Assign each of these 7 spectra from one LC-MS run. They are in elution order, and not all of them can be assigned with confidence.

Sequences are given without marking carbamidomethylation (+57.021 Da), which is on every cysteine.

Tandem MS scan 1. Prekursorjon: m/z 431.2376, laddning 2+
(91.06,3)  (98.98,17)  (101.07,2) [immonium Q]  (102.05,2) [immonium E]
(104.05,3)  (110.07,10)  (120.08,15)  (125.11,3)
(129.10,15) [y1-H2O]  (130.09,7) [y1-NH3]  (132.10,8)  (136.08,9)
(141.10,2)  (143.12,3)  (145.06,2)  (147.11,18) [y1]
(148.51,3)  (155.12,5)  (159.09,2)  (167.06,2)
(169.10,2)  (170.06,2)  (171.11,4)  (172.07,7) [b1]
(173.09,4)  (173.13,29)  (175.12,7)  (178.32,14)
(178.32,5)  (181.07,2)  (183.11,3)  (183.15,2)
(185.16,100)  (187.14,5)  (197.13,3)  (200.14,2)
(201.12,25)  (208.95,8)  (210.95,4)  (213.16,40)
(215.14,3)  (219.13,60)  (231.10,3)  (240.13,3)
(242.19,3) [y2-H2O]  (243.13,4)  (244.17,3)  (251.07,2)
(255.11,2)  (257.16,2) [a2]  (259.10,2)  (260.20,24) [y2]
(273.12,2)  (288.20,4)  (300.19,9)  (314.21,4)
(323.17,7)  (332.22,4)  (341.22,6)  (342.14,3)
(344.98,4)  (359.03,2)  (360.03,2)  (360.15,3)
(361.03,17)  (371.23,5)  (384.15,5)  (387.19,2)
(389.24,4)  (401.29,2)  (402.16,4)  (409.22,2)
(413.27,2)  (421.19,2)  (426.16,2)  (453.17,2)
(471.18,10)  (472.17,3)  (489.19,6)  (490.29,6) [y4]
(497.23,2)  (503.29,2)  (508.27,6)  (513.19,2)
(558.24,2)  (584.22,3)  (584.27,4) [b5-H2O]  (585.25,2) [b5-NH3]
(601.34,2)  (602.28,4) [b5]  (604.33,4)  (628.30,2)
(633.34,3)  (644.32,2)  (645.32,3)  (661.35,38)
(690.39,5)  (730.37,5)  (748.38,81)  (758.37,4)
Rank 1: (carb)-QLSETLK
Probability correct: 0.35
Other candidates: SLSNAELK, probability 0.10
The fragments do not clearly separate these candidates.

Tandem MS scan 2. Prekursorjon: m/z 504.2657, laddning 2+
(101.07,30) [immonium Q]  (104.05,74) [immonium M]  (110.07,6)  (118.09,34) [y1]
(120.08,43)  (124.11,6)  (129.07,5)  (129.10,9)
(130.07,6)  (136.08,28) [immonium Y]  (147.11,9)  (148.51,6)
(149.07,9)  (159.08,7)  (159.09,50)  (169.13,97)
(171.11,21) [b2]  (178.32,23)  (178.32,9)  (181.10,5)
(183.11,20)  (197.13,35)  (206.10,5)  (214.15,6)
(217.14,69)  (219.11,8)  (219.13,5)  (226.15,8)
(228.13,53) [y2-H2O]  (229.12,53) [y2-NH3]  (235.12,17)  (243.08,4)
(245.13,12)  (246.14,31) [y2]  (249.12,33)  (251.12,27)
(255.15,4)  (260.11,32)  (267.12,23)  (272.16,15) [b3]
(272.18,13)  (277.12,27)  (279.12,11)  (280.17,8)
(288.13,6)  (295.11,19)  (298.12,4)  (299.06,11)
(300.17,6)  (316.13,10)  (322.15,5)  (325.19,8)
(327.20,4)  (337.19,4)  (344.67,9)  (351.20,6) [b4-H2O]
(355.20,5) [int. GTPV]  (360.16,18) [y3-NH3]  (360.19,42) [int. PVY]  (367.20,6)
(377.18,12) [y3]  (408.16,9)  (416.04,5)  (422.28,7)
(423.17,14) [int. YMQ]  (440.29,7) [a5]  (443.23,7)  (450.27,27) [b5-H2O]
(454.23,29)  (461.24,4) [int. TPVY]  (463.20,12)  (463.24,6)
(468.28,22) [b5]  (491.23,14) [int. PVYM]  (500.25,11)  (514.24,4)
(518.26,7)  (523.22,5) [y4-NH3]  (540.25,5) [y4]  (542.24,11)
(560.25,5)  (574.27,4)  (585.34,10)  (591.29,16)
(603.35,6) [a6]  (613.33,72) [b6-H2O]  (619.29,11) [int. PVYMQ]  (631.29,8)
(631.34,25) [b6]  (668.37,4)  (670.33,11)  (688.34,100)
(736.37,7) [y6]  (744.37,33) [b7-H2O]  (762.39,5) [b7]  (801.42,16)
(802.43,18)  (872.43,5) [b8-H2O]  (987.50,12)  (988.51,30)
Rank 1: LGTPVYMQV
Probability correct: 0.99
Precursor error: +1.1 ppm

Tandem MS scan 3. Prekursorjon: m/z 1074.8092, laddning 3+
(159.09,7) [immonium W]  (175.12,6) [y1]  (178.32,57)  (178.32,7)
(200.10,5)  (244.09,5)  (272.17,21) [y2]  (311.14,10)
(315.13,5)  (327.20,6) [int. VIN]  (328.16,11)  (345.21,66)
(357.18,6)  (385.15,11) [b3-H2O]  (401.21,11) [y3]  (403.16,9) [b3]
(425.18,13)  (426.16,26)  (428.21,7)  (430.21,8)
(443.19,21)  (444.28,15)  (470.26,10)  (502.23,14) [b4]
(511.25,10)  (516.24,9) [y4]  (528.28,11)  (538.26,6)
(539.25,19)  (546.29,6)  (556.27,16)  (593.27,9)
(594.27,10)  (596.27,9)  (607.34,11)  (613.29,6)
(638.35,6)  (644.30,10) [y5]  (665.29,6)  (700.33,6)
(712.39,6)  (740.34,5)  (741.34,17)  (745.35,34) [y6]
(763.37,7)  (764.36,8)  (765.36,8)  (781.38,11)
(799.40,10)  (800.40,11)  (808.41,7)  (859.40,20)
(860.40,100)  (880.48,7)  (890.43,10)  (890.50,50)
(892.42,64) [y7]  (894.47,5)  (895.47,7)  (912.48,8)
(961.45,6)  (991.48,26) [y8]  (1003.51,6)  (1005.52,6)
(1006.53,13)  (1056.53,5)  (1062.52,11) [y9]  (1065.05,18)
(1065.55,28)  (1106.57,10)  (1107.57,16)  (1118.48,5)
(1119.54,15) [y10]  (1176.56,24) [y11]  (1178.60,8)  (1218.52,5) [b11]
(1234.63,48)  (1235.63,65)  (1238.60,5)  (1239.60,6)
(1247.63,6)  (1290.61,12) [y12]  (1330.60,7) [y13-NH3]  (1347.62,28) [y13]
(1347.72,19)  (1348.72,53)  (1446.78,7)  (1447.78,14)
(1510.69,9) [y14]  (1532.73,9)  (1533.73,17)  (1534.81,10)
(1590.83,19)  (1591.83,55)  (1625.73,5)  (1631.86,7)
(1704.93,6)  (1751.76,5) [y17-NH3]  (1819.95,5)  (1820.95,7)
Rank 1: WSEVINSDADTYAGSNYGNGGAVFTQDEPR as its M+2 isotope
Probability correct: 0.85
Other candidates: WSEVINSDADTYAGSN(deam)YGNGGAVFTQDEPR as its M+1 isotope, probability 0.10
Either deamidation, or the instrument picked a heavier isotope.

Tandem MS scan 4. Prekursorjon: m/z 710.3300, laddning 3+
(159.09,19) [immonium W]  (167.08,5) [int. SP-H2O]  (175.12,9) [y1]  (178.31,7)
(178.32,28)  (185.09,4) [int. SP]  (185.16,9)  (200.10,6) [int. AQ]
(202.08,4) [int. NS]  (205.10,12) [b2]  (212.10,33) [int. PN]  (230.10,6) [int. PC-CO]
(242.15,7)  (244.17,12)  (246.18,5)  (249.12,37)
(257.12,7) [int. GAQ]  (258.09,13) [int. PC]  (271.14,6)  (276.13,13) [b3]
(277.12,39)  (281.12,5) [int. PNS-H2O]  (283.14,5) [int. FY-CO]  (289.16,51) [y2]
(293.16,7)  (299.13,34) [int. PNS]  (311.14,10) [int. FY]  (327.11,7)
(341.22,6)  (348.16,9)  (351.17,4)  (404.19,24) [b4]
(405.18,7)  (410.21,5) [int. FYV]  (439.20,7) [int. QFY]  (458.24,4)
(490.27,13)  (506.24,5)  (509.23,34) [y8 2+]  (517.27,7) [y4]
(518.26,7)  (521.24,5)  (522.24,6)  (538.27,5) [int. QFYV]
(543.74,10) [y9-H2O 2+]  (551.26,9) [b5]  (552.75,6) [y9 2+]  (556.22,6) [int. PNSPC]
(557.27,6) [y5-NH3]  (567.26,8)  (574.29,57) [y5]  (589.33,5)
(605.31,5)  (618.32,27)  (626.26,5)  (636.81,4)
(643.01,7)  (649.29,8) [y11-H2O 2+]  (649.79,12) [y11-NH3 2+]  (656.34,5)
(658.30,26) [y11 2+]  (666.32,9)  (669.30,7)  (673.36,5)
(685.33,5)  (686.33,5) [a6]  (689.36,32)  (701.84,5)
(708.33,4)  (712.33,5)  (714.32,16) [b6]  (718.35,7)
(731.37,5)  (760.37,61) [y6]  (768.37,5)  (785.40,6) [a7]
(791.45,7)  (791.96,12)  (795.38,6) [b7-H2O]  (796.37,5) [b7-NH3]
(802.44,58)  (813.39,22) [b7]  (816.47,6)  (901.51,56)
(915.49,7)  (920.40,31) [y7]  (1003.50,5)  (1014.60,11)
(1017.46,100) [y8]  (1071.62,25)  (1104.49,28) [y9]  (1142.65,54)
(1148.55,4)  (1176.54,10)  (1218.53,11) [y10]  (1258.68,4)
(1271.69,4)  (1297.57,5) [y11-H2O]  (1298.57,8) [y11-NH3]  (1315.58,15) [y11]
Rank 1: FGAQFYVPNSPCWGLDNR as its M+1 isotope
Probability correct: 0.99

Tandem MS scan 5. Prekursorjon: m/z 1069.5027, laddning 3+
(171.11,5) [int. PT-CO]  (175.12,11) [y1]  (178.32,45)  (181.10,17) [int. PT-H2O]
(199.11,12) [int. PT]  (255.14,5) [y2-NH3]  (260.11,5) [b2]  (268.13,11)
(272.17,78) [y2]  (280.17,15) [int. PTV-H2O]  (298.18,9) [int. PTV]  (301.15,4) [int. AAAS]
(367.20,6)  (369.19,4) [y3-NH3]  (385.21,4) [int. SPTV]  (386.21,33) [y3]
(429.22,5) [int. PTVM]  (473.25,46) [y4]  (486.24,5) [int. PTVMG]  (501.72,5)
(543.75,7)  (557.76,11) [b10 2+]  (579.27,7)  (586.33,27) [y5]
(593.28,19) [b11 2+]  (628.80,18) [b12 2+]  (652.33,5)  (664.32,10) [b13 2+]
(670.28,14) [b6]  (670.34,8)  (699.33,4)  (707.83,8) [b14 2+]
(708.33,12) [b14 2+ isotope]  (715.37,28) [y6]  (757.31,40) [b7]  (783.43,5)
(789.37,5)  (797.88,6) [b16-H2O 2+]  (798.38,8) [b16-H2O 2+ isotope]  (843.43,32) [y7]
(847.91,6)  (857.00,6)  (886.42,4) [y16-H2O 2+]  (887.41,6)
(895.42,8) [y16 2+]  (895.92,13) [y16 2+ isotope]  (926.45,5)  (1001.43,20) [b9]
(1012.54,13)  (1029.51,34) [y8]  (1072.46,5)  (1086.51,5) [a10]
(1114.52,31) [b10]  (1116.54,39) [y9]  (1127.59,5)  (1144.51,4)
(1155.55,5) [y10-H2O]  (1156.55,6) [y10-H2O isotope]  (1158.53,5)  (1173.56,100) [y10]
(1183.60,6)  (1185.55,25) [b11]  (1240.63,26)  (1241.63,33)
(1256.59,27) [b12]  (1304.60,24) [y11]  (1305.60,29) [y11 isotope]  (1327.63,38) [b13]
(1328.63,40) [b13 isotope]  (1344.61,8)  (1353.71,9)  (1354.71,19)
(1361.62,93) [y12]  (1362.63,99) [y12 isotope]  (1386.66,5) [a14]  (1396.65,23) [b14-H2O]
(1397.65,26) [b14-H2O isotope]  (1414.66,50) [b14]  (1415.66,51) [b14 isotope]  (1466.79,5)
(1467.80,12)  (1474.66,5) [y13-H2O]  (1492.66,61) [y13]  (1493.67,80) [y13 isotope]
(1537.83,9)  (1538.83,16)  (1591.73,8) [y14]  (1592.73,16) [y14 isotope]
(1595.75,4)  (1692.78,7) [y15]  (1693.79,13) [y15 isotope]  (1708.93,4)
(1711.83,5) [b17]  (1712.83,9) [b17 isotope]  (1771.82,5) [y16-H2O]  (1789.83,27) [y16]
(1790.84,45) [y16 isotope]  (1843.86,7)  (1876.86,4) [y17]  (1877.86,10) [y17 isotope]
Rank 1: VCAAMHSPFIAAASPTVMGMGSWQELSNPR as its M+3 isotope
Probability correct: 0.99

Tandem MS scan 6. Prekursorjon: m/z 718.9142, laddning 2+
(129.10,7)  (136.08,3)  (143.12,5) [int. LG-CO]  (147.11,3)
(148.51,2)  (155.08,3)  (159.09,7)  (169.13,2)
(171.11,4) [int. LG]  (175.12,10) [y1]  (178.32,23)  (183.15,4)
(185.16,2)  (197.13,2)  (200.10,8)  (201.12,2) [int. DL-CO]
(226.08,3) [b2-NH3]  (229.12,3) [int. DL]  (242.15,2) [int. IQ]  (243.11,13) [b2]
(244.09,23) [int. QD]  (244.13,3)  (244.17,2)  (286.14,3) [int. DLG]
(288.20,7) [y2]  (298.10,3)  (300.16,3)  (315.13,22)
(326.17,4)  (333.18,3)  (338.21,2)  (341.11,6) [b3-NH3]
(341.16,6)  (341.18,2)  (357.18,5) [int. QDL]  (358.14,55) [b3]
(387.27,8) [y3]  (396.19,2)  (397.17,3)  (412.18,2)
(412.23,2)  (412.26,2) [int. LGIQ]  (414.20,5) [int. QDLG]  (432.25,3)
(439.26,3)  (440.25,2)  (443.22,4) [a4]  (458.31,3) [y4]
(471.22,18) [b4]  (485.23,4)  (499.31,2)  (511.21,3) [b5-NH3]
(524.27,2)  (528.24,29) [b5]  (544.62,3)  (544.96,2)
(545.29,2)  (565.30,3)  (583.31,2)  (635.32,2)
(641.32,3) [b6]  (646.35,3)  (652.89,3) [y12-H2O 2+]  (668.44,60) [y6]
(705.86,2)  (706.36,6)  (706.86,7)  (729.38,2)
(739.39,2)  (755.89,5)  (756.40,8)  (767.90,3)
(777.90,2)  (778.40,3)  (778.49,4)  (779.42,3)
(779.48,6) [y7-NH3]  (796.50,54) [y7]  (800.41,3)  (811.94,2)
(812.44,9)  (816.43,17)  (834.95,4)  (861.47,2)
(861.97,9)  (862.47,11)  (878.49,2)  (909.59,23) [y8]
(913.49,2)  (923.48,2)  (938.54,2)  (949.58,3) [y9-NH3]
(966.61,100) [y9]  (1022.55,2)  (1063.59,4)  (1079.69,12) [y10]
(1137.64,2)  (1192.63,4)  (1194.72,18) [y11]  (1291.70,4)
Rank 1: (carb)-AQDLGIQPLAVIR
Probability correct: 0.90
Precursor error: -0.6 ppm

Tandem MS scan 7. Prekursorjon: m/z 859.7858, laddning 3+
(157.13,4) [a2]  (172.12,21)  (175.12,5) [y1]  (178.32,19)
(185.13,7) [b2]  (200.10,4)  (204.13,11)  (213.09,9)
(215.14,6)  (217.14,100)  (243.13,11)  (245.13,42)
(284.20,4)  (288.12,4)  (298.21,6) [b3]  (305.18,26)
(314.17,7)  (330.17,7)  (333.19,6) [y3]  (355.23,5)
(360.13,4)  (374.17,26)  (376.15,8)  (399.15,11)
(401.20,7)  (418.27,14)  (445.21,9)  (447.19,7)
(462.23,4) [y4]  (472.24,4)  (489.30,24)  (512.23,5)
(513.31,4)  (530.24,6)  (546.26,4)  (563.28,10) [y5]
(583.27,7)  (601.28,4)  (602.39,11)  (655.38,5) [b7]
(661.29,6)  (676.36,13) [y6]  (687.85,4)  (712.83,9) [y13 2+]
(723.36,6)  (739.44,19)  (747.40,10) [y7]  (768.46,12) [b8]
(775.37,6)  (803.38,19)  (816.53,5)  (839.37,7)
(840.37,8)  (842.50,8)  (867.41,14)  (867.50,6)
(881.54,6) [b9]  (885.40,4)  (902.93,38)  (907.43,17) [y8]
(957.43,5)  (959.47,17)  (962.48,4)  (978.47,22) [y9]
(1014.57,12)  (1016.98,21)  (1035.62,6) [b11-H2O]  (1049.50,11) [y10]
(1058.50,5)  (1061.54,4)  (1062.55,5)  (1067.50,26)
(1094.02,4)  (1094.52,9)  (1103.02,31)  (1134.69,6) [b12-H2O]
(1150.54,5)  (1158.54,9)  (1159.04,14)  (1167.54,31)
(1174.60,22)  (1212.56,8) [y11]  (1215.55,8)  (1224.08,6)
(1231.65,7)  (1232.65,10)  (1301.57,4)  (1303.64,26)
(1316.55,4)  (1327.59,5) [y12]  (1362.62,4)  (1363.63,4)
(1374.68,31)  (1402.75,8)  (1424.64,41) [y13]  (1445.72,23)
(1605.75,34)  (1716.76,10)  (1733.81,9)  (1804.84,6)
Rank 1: ALLAGTQIIATVPDYAACALTEGTR as its M+1 isotope
Probability correct: 0.99

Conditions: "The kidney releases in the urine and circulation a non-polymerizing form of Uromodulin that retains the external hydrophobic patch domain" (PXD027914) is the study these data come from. The digest was prepared with trypsin. How were the ions fragmented? By HCD.